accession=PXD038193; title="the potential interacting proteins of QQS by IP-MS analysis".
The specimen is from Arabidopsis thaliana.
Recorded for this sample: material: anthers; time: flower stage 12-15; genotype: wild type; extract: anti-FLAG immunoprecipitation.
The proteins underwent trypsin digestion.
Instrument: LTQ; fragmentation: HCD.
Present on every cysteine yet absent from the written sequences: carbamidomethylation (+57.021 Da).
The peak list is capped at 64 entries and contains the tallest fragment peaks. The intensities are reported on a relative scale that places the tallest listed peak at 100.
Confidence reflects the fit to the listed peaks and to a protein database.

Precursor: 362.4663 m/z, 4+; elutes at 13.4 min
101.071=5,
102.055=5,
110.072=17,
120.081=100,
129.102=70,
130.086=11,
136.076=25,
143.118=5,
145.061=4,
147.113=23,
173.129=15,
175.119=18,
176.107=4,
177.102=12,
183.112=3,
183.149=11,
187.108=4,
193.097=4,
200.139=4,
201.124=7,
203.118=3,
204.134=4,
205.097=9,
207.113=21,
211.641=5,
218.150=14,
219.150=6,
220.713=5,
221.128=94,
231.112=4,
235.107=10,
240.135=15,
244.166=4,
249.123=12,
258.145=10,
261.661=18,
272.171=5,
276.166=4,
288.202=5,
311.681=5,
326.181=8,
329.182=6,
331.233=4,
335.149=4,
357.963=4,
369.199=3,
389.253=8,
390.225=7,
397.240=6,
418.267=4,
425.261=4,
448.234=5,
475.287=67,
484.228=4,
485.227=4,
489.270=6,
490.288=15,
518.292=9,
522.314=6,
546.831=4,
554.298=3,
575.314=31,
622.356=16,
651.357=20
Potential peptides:
1. EKPISLKPEHIR, 0.99
Elemental formula: C65H111N19O18
Theoretical neutral mass: 1445.8354 Da
Error: +0.4 ppm
Bonds covered: 9 of 11
Observed mass: 1445.836 Da
Specificity: one end was not made by the enzyme
Peak identities: 102.055 = a1, 110.072 = H immonium, 175.119 = y1, 240.135 = b2-H2O, 258.145 = b2, 288.202 = y2, 326.181 = y5²⁺, 357.963 = precursor-H2O⁴⁺, 390.225 = y6²⁺, 397.240 = y10³⁺, 425.261 = y3, 490.288 = y8²⁺, 546.831 = y9²⁺, 554.298 = y4, 651.357 = y5